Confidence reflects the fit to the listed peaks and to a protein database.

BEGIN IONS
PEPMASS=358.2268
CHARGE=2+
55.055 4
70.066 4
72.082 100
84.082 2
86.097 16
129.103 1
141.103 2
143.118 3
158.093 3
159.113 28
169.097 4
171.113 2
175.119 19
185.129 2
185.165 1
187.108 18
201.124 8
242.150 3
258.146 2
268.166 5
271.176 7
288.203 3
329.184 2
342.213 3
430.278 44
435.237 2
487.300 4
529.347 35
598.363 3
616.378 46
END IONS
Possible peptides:
1) VSVAALR: high, 99%
Chemical formula: C31H58N10O9
Calculated mass: 714.4388 Da
Explained intensity: 93%
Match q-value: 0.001
Protein: Large ribosomal subunit protein uL15/eL18 domain-containing protein (SMACR_06165, A0A8S8ZWQ9)
Location: 45-51
Observed mass: 714.439 Da
Assignments:
m/z 72.082: Imm-V
m/z 616.378: y6
m/z 430.278: y4
m/z 529.347: y5
m/z 159.113: a2
m/z 175.119: y1
m/z 187.108: b2
m/z 86.097: Imm-L/I
m/z 271.176: y2-17
m/z 268.166: b3-18
m/z 169.097: b2-18
m/z 143.118: int. VA-28
m/z 342.213: y3-17
m/z 158.093: y1-17
m/z 598.363: y6-18
m/z 242.150: int. VAA
m/z 288.203: y2
m/z 171.113: int. VA
m/z 329.184: int. SVAA
m/z 258.146: int. SVA
m/z 185.129: int. AL

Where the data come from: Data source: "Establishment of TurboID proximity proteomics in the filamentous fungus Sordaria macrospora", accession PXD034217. The sample analysed here came from Sordaria macrospora. Digested with trypsin. Instrument | Q Exactive HF. Peaks come from MaxQuant's processed lists, in which most multiply charged fragments are given as 1+.